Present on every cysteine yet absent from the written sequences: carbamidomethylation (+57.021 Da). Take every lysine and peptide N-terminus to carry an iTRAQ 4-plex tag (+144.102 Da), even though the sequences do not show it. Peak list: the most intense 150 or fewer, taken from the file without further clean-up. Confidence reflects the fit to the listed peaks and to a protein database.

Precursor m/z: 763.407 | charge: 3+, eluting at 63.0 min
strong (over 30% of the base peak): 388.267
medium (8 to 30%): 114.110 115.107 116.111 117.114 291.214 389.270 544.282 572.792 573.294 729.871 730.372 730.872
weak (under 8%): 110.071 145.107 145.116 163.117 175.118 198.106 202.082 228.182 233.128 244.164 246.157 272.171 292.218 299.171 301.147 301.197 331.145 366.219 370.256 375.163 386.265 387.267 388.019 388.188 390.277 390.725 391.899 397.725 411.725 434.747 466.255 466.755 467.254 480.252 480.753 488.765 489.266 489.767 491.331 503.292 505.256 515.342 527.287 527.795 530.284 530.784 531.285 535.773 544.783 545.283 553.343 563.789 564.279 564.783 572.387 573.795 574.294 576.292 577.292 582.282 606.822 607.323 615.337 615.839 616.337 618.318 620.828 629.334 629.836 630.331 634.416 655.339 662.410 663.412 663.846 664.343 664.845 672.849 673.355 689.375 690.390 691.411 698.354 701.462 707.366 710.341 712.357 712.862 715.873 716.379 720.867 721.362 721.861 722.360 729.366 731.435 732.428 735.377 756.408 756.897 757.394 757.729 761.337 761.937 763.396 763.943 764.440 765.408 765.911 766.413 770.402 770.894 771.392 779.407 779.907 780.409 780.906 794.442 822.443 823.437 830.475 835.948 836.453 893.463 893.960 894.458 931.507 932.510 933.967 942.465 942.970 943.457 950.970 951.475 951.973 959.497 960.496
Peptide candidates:
1) RLTFCHQGLSNVLDDPK	very strong, 99%
Formula: C94[13C]6H162N28[15N]2O29S; Explained intensity: 72%; Bond coverage: 14 of 16; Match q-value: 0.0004; Protein match: Dipeptidyl peptidase 9 (DPP9, Q86TI2); Organism: Homo sapiens; Neutral mass: 2287.199 Da; Order not shown by the fragments: R1-T3
Peak annotations:
110.071  Imm-H
114.110  reporter ion
115.107  reporter ion
116.111  reporter ion
117.114  reporter ion
145.107  whole tag
202.082  int SN
291.214  y1
292.218  y1 isotope
299.171  int QGL
301.147  y4-NH3++
370.256  y2-H2O
388.267  y2
389.270  y2 isotope
390.277  y2 2nd isotope
411.725  b5++
480.252  b6++
480.753  b6++ isotope
503.292  y3
515.342  b3
535.773  b7-NH3++
544.282  b7++
544.783  b7++ isotope
545.283  b7++ 2nd isotope
563.789  b8-H2O++
564.279  b8-NH3++
564.783  b8-NH3++ isotope
572.792  b8++
573.294  b8++ isotope
573.795  b8++ 2nd isotope
574.294  b8++ 3rd isotope
618.318  y4
620.828  b9-NH3++
629.334  b9++
629.836  b9++ isotope
630.331  b9++ 2nd isotope
634.416  a4
662.410  b4
663.412  b4 isotope
663.846  b10-H2O++
664.343  b10-H2O++ isotope
664.845  b10-H2O++ 2nd isotope
672.849  b10++
673.355  b10++ isotope
720.867  b11-H2O++
721.362  b11-NH3++
721.861  b11-NH3++ isotope
722.360  b11-NH3++ 2nd isotope
729.871  b11++
730.372  b11++ isotope
730.872  b11++ 2nd isotope
757.394  parent-H2O+++
757.729  parent-H2O+++ isotope
763.396  parent+++
770.402  b12-H2O++
770.894  b12-NH3++
771.392  b12-NH3++ isotope
779.407  b12++
779.907  b12++ isotope
780.409  b12++ 2nd isotope
780.906  b12++ 3rd isotope
794.442  a5
822.443  b5
823.437  b5 isotope
830.475  y6
835.948  b13++
836.453  b13++ isotope
893.463  b14++
893.960  b14++ isotope
894.458  b14++ 2nd isotope
931.507  a6
932.510  a6 isotope
942.465  b6-NH3
943.457  b6-NH3 isotope
950.970  b15++
951.475  b15++ isotope
951.973  b15++ 2nd isotope
959.497  b6
960.496  b6 isotope

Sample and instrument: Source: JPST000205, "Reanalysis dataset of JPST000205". Sample origin: Homo sapiens. The sample: strain: HCT116; material: cells; health: colorectal cancer; itraq mix: metastatic clone (116, 117) vs non-metastatic parent clone (114, 115). Proteins were proteolysed with trypsin. The instrument in this experiment was LTQ Orbitrap Velos.